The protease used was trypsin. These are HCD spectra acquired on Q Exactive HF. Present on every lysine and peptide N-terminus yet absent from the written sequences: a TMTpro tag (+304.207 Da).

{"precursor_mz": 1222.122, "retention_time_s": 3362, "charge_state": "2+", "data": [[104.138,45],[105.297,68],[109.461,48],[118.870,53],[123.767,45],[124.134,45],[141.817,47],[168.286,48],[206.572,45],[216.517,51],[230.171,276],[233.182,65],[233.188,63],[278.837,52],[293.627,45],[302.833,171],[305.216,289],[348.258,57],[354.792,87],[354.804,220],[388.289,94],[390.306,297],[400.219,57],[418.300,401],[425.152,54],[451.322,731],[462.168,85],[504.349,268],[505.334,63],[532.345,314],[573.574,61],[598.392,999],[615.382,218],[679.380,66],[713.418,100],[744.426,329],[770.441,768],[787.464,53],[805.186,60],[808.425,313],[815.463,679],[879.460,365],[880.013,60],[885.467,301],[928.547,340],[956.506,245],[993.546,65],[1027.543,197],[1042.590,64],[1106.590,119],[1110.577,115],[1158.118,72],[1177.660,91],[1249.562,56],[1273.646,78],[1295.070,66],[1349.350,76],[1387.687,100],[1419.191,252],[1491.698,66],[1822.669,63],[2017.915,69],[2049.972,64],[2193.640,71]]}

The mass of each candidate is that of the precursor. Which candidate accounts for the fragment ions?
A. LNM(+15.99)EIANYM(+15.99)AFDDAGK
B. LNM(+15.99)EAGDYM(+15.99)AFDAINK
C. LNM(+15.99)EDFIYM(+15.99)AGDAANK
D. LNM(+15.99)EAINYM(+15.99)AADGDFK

D

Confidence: 99%
Assignments:
598.392  y2
770.441  y4
451.322  y1
815.463  b5-CH4SO
418.300  b1
879.460  b5
928.547  b6-CH4SO
744.426  b4-CH4SO
532.345  b2
808.425  b4
885.467  y5
390.306  a1
305.216  intact tag
504.349  a2
956.506  y6
615.382  b3-CH4SO
1027.543  y7
1106.590  b7
1110.577  y8-CH4SO
713.418  y3
1387.687  y10-CH4SO
462.168  internal NM(+15.99)EA
1273.646  y9-CH4SO
679.380  b3
1042.590  b7-CH4SO
425.152  internal NYM(+15.99)